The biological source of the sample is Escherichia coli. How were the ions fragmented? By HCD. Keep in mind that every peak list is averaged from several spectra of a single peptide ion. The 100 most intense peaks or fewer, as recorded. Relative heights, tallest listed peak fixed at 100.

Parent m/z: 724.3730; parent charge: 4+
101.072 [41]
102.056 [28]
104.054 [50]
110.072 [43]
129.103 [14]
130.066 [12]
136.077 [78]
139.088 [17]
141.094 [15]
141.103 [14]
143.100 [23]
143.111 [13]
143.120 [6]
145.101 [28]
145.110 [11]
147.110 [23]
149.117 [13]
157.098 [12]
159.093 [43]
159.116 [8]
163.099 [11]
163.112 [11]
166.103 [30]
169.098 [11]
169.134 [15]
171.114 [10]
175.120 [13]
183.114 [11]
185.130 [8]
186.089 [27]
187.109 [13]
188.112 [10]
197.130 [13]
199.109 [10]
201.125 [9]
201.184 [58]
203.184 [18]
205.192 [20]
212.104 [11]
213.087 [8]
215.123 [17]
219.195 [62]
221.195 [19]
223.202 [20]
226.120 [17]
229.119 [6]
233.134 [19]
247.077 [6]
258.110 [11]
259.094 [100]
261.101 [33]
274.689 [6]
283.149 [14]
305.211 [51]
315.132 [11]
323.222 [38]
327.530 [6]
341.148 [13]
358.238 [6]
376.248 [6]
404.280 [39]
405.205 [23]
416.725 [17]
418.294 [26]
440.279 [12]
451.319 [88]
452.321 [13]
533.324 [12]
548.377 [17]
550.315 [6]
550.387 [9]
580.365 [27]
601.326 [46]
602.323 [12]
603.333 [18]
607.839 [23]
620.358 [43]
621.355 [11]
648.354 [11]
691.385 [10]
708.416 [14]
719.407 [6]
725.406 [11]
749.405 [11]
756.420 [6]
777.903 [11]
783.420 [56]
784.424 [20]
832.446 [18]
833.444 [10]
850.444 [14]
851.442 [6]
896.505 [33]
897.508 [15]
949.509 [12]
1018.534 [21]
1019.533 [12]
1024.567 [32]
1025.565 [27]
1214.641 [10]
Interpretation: [iTRAQ8plex]-IDDTTVSVMDFTSGLNWQEK[iTRAQ8plex] (prob. 0.90)
Modified residues: an iTRAQ 8-plex tag on the N-terminus and an iTRAQ 8-plex tag on K20
Formula: C113[13C]14H200N30[15N]2O42S
Source protein: Translocation and assembly module subunit TamB (tamB, P39321)
Protein positions: 147-166
Taxon: Escherichia coli
Order not shown by the fragments: S7-W17
Annotation:
  101.072 imm. Q
  102.056 imm. E
  104.054 imm. M
  159.093 imm. W
  305.211 whole tag
  418.294 b(1)
  451.319 y(1)
  452.321 y(1) 13C
  533.324 b(2)
  580.365 y(2)
  620.358 a(3)
  621.355 a(3) 13C
  648.354 b(3)
  691.385 y(3)-NH3
  708.416 y(3)
  749.405 b(4)
  832.446 b(5)-H2O
  833.444 b(5)-H2O 13C
  850.444 b(5)
  851.442 b(5) 13C
  949.509 b(6)
  1018.534 b(7)-H2O
  1019.533 b(7)-H2O 13C